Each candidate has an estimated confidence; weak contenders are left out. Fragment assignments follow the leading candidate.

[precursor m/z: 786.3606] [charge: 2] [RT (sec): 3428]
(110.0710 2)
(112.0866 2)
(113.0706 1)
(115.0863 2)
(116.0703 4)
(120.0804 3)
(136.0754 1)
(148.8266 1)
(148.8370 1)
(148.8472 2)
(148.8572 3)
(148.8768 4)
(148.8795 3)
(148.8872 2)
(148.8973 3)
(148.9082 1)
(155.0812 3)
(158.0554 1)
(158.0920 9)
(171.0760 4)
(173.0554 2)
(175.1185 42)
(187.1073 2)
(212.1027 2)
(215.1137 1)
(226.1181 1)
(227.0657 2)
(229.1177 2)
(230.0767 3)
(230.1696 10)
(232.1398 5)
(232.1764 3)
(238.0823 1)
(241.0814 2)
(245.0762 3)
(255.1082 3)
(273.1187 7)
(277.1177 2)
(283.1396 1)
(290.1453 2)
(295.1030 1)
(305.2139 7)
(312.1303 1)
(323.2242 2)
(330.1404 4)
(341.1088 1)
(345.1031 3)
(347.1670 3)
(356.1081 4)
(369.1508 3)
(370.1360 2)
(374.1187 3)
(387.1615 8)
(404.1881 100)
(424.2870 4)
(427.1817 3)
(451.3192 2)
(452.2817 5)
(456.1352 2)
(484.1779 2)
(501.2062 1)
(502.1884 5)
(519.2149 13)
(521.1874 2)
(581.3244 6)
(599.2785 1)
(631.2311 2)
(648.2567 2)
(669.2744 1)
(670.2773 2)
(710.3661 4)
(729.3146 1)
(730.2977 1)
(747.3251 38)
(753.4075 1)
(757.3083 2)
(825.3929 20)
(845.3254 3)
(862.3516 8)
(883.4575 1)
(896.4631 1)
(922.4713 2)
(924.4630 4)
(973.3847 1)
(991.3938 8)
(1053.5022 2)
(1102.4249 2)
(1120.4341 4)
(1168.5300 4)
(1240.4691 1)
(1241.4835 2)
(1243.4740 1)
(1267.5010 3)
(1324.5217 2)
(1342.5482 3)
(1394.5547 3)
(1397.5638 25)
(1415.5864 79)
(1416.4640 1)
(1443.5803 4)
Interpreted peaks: 112.0866 imm(R-NH3); 120.0804 imm(F); 158.0920 y1-NH3; 173.0554 int. DG; 175.1185 y1; 227.0657 int. ED-H2O; 229.1177 int. VE; 230.0767 int. DGG; 245.0762 int. ED; 273.1187 y2-NH3; 290.1453 y2; 305.2139 tag ion; 330.1404 y3-NH3; 345.1031 int. DGGD; 347.1670 y3; 356.1081 int. EED-H2O; 374.1187 int. EED; 387.1615 y4-NH3; 404.1881 y4; 424.2870 a1; 452.2817 b1; 501.2062 y5-H2O; 502.1884 y5-NH3; 519.2149 y5; 581.3244 b2; 631.2311 y6-NH3; 648.2567 y6; 710.3661 b3; 729.3146 y7-H2O; 730.2977 y7-NH3; 747.3251 y7; 825.3929 b4; 845.3254 y8-NH3; 862.3516 y8; 896.4631 a5; 924.4630 b5; 973.3847 y9-H2O; 991.3938 y9; 1053.5022 b6; 1102.4249 y10-H2O; 1120.4341 y10; 1168.5300 b7
Proposed sequence: (tmtpro)-FEEDVEDGGDR
How sure: high, 99%
Not ruled out: none found
PTMs: a TMTpro tag on the N-terminus
Calculated mass: 1570.7072 Da
Error: -0.3 ppm
Bonds covered: 10 of 10
Source protein: Sodium bicarbonate cotransporter 3 (Slc4a7, Q8BTY2)
Taxon: Mus musculus
Order taken from the database: none

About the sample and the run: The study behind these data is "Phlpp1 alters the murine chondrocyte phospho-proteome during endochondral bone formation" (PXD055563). The material is from Mus musculus. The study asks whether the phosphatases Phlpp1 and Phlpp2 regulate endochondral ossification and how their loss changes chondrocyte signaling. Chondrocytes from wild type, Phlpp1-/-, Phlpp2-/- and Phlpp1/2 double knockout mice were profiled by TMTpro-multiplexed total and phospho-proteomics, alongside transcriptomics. Recorded for this sample: material: chondrocytes; extract: total protein (unenriched); fraction: 03. Proteins were proteolysed with trypsin. The mass spectrometer used for acquisition was Orbitrap Fusion Lumos.